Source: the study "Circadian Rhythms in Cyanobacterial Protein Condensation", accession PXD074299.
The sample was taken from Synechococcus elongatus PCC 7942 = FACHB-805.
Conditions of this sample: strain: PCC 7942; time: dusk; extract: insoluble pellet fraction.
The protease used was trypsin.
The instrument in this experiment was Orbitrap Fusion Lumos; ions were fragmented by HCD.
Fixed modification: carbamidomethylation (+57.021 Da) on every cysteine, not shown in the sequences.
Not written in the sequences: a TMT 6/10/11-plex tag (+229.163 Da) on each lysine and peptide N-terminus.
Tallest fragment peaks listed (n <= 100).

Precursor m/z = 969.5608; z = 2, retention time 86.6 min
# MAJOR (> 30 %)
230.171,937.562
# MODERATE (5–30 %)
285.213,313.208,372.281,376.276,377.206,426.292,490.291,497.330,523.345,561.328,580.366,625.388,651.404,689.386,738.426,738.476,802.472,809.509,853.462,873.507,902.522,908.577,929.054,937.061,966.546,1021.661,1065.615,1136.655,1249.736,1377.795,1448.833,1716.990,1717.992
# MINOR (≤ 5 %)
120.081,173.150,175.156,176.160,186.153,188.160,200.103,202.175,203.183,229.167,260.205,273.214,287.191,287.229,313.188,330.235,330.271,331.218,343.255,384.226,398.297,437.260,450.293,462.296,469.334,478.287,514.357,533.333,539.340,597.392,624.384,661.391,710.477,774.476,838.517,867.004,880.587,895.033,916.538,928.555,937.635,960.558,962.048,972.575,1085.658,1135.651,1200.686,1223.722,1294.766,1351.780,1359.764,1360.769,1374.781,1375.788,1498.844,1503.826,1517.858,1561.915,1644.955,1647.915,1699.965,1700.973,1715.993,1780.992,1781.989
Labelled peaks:
376.28 y1
523.35 y2
580.37 y3
651.40 y4
853.46 y6
966.55 y7
1065.62 y8
1136.66 y9
1249.74 y10
1377.80 y11
1448.83 y12
1561.92 y13
377.21 b1
490.29 b2
561.33 b3
689.39 b4
802.47 b5
873.51 b6
972.58 b7
1085.66 b8
1200.69 b9
1360.77 y11-NH3
426.29 b2-CH4SO
497.33 b3-CH4SO
625.39 b4-CH4SO
738.48 b5-CH4SO
809.51 b6-CH4SO
908.58 b7-CH4SO
1021.66 b8-CH4SO
1223.72 b10-CH4SO
1294.77 b11-CH4SO
1351.78 b12-CH4SO
1498.84 b13-CH4SO
462.30 a2
533.33 a3
661.39 a4
774.48 a5
937.56 precursor-CH4SO(2+)
960.56 precursor-H2O(2+)
313.19 int. LAQ
384.23 int. AQLA
120.08 imm. F
230.17 tag ion
Proposed peptide: M(ox)LAQLAVLDSAGFK (very strong)
Modifications: oxidation on M1 | Calculated monoisotopic mass: 1937.1062 Da | Precursor mass error: +0.5 ppm | Backbone bonds with an ion: 13 of 13 | Species: Synechococcus elongatus